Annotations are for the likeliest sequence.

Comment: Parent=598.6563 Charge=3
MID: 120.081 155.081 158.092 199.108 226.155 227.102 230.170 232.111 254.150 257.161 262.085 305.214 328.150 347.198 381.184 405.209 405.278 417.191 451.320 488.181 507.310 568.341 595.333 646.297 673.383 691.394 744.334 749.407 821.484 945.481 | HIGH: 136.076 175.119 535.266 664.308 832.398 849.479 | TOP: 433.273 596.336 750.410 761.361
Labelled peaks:
  750.410 b4
  596.336 b2
  761.361 y6
  433.273 b1
  136.076 Imm-Y
  535.266 y4
  849.479 b5
  175.119 y1
  664.308 y5
  832.398 y7
  821.484 a5
  568.341 a2
  945.481 y8
  227.102 internal PE
  155.081 internal PG
  199.108 internal PE-CO
  381.184 y6²⁺
  305.214 cleaved tag
  328.150 internal PET
  254.150 internal PGV
  405.278 a1
  262.085 internal TC(+57.02)
  744.334 y6-NH3
  257.161 y2-NH3
  417.191 y3-NH3
  488.181 internal PETC(+57.02)
  158.092 y1-NH3
  646.297 y5-H2O
Proposed peptide: (+304.21)-QYPGVLAPETC(+57.02)VR (99%)
Modifications: a TMTpro tag on the N-terminus and carbamidomethylation on C11
Elemental formula: C73[13C]7H129N19[15N]2O23S
Calculated monoisotopic mass: 1792.9466 Da
Precursor mass error: +0.2 ppm
Share of listed intensity explained: 89%
Backbone bonds with an ion: 9 of 12
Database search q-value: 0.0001
Protein: Peroxisomal bifunctional enzyme (Ehhadh, P07896)
Position in protein: 222-234
Taxon: Rattus norvegicus

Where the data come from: organism=Rattus norvegicus. Sample conditions: strain: Wistar (RjHan:WI), male; material: liver; fraction: 2. The digesting enzyme was trypsin. Peptides were fragmented with HCD and the spectra were recorded on Q Exactive HF.